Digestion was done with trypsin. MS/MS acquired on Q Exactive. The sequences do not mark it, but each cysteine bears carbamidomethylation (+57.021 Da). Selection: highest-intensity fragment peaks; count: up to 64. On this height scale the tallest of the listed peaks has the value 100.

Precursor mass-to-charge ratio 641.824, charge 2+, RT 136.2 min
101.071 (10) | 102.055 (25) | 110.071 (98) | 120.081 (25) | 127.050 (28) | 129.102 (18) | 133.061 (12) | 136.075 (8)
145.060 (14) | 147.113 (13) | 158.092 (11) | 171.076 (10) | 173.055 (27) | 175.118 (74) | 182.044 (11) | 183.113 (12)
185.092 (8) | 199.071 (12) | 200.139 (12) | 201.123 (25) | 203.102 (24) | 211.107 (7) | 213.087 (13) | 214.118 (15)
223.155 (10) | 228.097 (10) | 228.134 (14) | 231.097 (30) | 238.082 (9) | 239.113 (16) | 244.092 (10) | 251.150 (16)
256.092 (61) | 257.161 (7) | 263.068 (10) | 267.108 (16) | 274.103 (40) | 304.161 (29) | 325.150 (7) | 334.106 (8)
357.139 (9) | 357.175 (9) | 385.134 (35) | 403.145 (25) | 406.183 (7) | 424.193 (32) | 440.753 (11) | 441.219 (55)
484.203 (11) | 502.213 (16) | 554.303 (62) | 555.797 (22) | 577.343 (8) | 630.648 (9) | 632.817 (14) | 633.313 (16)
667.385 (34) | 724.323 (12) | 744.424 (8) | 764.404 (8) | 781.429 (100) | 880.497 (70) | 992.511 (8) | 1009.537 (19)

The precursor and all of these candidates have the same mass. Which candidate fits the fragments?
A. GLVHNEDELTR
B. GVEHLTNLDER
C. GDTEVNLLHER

Choice C (GDTEVNLLHER). Matched b and y ion counts: 2 for A, 2 for B and 14 for C.

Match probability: 99%
Peak assignments: 175.118 y1, 304.161 y2, 441.219 y3, 554.303 y4, 667.385 y5, 781.429 y6, 880.497 y7, 440.753 y7++, 1009.537 y8, 555.797 y9++, 173.055 b2, 274.103 b3, 403.145 b4, 502.213 b5, 158.092 y1-NH3, 424.193 y3-NH3, 764.404 y6-NH3, 992.511 y8-NH3, 256.092 b3-H2O, 385.134 b4-H2O, 484.203 b5-H2O, 145.060 a2, 632.817 parent-H2O++, 633.313 parent-NH3++, 200.139 internal NL-CO, 203.102 internal TE-CO, 213.087 internal TE-H2O, 214.118 internal VN, 223.155 internal LH-CO, 228.134 internal NL, 231.097 internal TE, 239.113 internal HE-CO, 251.150 internal LH, 267.108 internal HE, 102.055 immonium E, 110.071 immonium H